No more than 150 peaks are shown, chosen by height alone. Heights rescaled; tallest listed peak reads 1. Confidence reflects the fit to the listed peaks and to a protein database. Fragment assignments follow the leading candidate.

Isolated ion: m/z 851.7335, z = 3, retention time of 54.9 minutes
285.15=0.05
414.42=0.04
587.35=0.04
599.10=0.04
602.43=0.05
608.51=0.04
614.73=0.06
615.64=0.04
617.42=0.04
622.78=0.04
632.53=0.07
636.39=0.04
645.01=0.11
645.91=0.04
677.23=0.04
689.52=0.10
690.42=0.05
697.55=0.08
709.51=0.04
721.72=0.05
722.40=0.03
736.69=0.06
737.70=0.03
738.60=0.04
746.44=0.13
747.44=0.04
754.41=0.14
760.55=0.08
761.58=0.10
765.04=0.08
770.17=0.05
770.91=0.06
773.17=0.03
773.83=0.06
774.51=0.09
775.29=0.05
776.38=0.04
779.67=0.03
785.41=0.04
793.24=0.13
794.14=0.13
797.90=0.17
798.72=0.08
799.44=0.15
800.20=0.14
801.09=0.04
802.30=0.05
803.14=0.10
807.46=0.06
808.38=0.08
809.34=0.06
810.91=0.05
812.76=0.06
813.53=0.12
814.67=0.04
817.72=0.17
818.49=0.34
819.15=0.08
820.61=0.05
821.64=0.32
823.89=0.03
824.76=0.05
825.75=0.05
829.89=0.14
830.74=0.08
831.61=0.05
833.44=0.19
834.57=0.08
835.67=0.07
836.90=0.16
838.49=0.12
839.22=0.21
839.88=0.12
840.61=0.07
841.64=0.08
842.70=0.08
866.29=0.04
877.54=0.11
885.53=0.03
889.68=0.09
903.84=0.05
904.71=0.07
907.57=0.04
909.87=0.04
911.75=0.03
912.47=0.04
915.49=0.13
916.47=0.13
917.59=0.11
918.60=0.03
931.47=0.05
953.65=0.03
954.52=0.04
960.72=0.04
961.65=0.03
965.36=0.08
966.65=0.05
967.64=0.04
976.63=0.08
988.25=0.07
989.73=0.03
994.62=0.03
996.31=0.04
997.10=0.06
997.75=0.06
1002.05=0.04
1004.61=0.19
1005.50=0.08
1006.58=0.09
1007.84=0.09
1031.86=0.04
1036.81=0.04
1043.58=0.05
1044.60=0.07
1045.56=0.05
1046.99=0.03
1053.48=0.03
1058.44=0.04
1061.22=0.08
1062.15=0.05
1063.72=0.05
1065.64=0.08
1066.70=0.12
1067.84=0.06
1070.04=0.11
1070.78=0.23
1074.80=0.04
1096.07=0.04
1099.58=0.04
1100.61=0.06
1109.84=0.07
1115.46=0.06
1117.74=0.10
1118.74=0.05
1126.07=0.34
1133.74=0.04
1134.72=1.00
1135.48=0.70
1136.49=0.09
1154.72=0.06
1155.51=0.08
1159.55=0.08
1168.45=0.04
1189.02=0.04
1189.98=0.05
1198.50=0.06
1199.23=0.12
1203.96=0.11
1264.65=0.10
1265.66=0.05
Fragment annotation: y7 at 746.44, y8 +M at 877.54, y9 +E at 1006.58, y11 +EE at 1264.65, y15^2 at 889.68, y17^2 +TE at 1004.61, y18^2 +M at 1070.04, y19^2 +E at 1134.72, b12^2 at 774.51, b13^2 +E at 839.22, b20^2 at 1203.96, b7-NH3 at 915.49, b13-H2O^2 at 829.89, y7 13C at 747.44, y11 13C at 1265.66
Peptide: VK(cm)EMTERLEDEEEMNAELTAK - 35%

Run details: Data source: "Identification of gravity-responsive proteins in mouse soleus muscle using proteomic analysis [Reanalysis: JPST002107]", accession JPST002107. Sample origin: Mus musculus. Protein cleavage by trypsin. The instrument was LTQ Orbitrap Elite, and the fragmentation method was CID. Fragment tolerance: 0.5 m/z.